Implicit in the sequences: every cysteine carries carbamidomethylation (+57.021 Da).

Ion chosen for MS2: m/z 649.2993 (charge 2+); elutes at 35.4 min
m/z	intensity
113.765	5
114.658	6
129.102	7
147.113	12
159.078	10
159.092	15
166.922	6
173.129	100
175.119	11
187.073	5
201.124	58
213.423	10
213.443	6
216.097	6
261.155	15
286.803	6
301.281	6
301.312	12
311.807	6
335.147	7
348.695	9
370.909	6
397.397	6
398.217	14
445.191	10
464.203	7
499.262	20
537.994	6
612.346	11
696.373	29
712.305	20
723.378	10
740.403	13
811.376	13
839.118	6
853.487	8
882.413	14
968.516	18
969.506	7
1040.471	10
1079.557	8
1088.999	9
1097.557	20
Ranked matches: {"ADAGTAVTFQ[Deamidated]CR": 0.95}
Mods: deamidation on Q10
Chemical formula: C53H84N16O20S
Matched intensity: 15%
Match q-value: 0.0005
Protein match: Cartilage intermediate layer protein 2 (CILP2, Q8IUL8)
Residues whose order the peaks leave open: A1-D2, G4-T5, T8-Q10
Peak assignments: 175.119: y1 | 335.147: y2 | 712.305: y5 | 811.376: y6 | 882.413: y7 | 1040.471: y9 | 187.073: b2 | 159.078: a2

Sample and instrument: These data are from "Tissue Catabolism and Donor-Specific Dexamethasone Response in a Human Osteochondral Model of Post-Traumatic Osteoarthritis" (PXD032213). Organism of origin: Homo sapiens. Experimental condition: material: articular cartilage; clinical group: normal (Collins grade 0-1); treatment: no treatment; time: 21 days culture; medium: low-glucose phenol red-free DMEM. Peptides were generated by digestion with trypsin. Note that the data were acquired on Q Exactive HF-X with HCD fragmentation.